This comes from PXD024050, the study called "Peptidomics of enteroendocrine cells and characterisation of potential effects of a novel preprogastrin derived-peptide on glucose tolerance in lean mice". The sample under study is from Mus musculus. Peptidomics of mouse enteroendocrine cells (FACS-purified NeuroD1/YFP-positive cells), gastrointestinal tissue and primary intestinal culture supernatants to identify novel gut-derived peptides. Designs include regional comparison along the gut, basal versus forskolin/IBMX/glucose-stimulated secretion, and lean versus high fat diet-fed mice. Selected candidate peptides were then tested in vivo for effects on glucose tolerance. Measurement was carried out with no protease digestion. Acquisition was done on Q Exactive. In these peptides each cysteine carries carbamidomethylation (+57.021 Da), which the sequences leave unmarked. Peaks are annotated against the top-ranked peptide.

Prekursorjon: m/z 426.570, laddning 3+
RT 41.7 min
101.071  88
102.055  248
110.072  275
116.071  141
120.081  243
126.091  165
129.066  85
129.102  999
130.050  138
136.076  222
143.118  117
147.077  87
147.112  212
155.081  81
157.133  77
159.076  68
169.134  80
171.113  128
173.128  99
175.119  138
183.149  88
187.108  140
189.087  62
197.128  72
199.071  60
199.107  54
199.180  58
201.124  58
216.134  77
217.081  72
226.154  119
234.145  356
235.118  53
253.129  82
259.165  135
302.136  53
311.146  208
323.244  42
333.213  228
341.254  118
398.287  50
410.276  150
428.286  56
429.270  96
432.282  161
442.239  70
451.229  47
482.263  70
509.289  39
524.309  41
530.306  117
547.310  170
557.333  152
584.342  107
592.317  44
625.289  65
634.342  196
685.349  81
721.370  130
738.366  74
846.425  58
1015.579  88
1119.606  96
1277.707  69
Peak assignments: 147.112 y1; 234.145 y2; 333.213 y3; 432.282 y4; 547.310 y5; 634.342 y6; 721.370 y7; 341.254 b3; 428.286 b4; 557.333 b5; 846.425 b8; 129.102 y1-18; 216.134 y2-18; 323.244 b3-18; 410.276 b4-18; 302.136 int. SDV; 102.055 E immonium
Potential peptides:
#1 KLVSESSDVVSK (prob. 0.99)
PTMs: none
Theoretical neutral mass: 1276.6874 Da
Explained intensity: 42%